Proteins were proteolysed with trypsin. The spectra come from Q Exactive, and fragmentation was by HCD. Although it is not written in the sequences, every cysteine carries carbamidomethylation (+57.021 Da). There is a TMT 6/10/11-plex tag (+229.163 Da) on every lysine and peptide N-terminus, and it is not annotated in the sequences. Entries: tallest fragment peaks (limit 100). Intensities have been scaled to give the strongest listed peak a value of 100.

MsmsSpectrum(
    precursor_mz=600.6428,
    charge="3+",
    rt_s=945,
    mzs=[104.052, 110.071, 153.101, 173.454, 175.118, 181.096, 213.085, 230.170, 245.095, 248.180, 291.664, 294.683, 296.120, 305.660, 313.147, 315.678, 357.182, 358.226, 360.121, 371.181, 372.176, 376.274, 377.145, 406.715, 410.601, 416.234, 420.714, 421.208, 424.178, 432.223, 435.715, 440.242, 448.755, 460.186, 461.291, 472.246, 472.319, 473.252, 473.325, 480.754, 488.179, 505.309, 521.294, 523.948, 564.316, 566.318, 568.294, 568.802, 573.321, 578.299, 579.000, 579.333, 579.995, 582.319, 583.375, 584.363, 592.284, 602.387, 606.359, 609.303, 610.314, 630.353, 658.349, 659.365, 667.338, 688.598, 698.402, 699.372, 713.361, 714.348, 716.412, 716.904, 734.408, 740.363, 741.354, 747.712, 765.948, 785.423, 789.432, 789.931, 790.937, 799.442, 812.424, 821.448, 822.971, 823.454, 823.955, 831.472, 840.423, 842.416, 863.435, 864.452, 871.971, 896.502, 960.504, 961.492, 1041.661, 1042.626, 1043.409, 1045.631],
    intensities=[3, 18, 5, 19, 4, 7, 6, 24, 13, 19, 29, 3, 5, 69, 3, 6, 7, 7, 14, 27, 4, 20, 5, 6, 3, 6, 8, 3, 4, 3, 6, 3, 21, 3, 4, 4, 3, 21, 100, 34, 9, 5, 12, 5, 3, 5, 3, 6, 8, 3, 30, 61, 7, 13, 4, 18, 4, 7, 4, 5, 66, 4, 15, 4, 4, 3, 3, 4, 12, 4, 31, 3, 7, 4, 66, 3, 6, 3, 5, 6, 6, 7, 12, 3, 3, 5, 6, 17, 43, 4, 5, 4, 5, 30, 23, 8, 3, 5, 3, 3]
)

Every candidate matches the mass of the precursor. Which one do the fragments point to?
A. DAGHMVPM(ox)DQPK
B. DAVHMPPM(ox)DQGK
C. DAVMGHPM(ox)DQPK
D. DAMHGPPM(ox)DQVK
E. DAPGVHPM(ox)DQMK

The answer is A.

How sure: confident
Annotation:
376.27,y1
473.33,y2
716.41,y4
432.22,y5++
960.50,y6
480.75,y6++
416.23,b2
473.25,b3
610.31,b4
305.66,b4++
741.35,b5
371.18,b5++
840.42,b6
420.71,b6++
583.38,y3-H2O
584.36,y3-NH3
698.40,y4-H2O
896.50,y6-CH4SO
448.76,y6-CH4SO++
472.25,y6-NH3++
582.32,a4
713.36,a5
812.42,a6
245.10,internal PM(ox)
360.12,internal PM(ox)D
488.18,internal PM(ox)DQ
104.05,Imm-M
110.07,Imm-H
230.17,tag ion